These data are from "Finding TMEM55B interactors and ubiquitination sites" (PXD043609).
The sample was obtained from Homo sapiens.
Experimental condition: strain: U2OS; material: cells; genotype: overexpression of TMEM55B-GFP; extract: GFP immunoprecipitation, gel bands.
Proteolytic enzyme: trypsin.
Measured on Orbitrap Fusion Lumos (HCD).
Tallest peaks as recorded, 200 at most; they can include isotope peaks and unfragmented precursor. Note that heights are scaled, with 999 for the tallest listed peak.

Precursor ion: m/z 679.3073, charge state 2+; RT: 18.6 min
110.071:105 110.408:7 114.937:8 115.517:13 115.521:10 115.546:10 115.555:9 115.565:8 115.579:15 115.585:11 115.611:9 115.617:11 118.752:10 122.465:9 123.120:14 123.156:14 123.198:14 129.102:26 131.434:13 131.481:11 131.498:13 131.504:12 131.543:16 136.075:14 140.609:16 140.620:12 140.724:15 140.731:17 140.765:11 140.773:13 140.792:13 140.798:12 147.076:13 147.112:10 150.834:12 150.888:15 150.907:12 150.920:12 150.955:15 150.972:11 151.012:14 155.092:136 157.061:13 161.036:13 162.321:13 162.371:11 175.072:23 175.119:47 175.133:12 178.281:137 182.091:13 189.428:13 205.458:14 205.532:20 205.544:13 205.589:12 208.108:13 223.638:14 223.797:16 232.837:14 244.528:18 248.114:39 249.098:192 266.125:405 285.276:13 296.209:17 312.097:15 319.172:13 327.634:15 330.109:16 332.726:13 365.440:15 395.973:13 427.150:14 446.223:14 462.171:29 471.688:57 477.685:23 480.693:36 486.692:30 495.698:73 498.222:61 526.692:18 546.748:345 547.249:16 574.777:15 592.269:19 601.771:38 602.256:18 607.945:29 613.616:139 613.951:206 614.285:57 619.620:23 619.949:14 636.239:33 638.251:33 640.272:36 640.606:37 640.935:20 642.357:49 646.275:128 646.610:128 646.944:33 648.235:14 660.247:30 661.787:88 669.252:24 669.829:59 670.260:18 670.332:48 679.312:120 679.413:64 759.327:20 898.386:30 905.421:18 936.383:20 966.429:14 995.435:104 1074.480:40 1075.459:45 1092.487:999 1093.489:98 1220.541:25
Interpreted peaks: 1092.487 is y10 | 266.125 is b2 | 546.748 is y10^2 | 249.098 is b2-17 | 110.071 is imm H | 995.435 is y9 | 1093.489 is y10 iso1 | 498.222 is y9^2 | 175.119 is y1 | 1075.459 is y10-17 | 1074.480 is y10-18 | 248.114 is b2-18 | 601.771 is y11-18^2 | 898.386 is y8 | 1220.541 is y11 | 547.249 is y10^2 iso1
Match: HQPPSTNC[Carbamidomethyl]FGGR
Certainty: 0.90
Elemental formula: C56H84N20O18S
Theoretical neutral mass: 1356.5993 Da
Error: +0.5 ppm
Intensity explained: 46%
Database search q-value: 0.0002
From protein: NEDD4-like E3 ubiquitin-protein ligase WWP2 (WWP2, O00308)
Protein positions: 179-190
Taxon: Homo sapiens
Precursor neutral mass: 1356.600 Da
Residues the ladder does not order: S5-G11